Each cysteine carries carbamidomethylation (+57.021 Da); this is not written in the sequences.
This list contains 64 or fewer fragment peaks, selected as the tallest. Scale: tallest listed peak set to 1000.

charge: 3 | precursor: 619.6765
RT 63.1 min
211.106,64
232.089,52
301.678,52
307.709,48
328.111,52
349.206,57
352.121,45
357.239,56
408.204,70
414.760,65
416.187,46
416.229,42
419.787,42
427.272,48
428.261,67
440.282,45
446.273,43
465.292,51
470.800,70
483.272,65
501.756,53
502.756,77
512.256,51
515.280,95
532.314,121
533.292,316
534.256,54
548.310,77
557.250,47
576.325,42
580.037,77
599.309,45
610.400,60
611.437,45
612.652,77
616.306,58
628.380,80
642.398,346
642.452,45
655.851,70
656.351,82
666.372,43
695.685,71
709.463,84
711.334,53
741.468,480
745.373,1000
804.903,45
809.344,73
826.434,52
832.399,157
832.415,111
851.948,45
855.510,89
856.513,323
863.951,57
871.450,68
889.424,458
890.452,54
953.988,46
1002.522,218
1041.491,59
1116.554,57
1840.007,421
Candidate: MKGVLLVNLGSPDSPTTK
How sure: 0.99
Theoretical neutral mass: 1856.0077 Da
Mass error: -0.0 ppm
Matched intensity: 53%
Cleavages seen: 9 of 17
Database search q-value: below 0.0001
From protein: Ferrochelatase (hemH, A0A1J7BUK0)
Peak labels:
745.37: y7
741.47: b7
889.42: y9
642.40: b6
533.29: y5
1002.52: y10
832.40: y8
515.28: y5-H2O
855.51: b8
656.35: y13-NH3++
548.31: b11-NH3++
655.85: y13-H2O++
428.26: b8++
349.21: y3
1116.55: y11
501.76: y10++
440.28: int LLVN
599.31: y12-H2O++
416.23: b4

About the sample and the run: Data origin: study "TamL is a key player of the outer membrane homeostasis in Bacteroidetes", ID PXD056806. The sample analysed here came from Flavobacterium johnsoniae. Sample details: medium: CYE medium. Protease used: trypsin. Instrument of acquisition: timsTOF Pro.